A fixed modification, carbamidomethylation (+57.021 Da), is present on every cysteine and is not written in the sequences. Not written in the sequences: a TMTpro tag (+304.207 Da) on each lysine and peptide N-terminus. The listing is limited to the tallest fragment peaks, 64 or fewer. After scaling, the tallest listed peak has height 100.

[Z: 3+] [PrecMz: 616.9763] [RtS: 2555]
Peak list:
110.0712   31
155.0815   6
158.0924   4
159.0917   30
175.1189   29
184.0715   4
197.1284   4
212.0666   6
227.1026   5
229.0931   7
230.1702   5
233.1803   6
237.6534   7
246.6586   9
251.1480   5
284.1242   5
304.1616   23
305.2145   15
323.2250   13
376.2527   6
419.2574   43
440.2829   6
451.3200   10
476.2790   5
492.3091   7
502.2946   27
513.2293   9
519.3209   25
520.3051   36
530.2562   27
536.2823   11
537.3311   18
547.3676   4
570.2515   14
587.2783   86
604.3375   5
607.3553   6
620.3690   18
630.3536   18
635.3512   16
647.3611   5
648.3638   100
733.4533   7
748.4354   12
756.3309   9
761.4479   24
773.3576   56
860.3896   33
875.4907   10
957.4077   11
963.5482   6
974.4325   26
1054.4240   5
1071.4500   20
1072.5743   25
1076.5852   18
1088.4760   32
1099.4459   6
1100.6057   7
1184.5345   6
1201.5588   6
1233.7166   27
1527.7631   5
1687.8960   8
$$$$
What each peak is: 175.12 -> y1 +R, 304.16 -> y2 +E, 530.26 -> y4 +PE, 587.28 -> y5 +G, 773.36 -> y6 +W, 860.39 -> y7 +S, 974.43 -> y8 +N, 1088.48 -> y9 +N, 1201.56 -> y10 +I, 419.26 -> b1 +N, 520.31 -> b2 +T, 648.36 -> b3 +Q, 761.45 -> b4 +I, 875.49 -> b5 +N, 158.09 -> y1-NH3, 513.23 -> y4-NH3, 570.25 -> y5-NH3, 756.33 -> y6-NH3, 957.41 -> y8-NH3, 1071.45 -> y9-NH3, 1184.53 -> y10-NH3, 502.29 -> b2-H2O, 630.35 -> b3-H2O, 1527.76 -> b11-H2O, 492.31 -> a2, 620.37 -> a3, 733.45 -> a4, 155.08 -> internal GP, 227.10 -> internal PE, 229.09 -> internal NN, 284.12 -> internal GPE, 159.09 -> imm(W), 305.21 -> whole tag
Candidate sequences:
- NTQINNSWGPEER	99%
Formula: C72[13C]7H122N22[15N]2O27
Observed mass: 1847.907 Da

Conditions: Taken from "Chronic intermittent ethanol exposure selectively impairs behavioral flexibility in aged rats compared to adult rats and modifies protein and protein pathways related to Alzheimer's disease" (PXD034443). The sample was taken from Rattus norvegicus. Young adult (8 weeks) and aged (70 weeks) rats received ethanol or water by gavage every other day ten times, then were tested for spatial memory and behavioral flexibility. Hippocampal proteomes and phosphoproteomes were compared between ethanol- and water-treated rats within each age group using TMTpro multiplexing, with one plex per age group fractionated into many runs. Conditions of this sample: material: hippocampus; time: aged (70 weeks old at start); tmt mix: ethanol gavage and water gavage rats; fraction: 16. For digestion, trypsin was used. Spectra from Q Exactive HF.